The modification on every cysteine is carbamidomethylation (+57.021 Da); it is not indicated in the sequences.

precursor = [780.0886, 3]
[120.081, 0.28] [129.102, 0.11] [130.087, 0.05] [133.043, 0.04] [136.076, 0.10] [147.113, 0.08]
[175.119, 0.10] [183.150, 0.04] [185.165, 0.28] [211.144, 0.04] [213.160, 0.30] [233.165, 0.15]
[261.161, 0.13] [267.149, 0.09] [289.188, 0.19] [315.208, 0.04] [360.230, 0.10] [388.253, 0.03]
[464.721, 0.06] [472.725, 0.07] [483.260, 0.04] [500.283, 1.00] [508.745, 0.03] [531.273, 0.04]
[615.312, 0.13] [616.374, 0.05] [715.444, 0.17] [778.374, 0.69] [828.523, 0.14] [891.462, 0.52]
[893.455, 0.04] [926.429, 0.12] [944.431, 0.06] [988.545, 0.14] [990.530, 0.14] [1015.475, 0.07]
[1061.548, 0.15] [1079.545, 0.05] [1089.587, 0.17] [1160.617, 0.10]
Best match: IVFFGAGSAATGVATCIVDLVAAK [0.99]
Matched intensity: 40%; Bond coverage: 12 of 23; From protein: Malic enzyme (Tb11.02.3130, Q385M3); Species: Trypanosoma brucei
Labelled peaks: 120.081 Imm-F; 129.102 y1-H2O; 130.087 y1-NH3; 133.043 Imm-C(cam); 147.113 y1; 185.165 a2; 213.160 b2; 289.188 y3; 360.230 b3; 388.253 y4; 616.374 y6; 715.444 y7; 828.523 y8; 988.545 y9; 1061.548 b12-H2O; 1079.545 b12; 1089.587 y10; 1160.617 y11

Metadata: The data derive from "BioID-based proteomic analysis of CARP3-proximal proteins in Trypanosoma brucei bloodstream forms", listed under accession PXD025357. Sample from Trypanosoma brucei. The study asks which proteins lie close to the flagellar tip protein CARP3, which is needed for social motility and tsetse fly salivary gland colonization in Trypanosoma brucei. Conditions of this sample: material: cells; time: bloodstream form. Cleaved with trypsin. Mass spectrometer: Q Exactive. Fragments with a clear isotope pattern were recalculated as singly charged ions.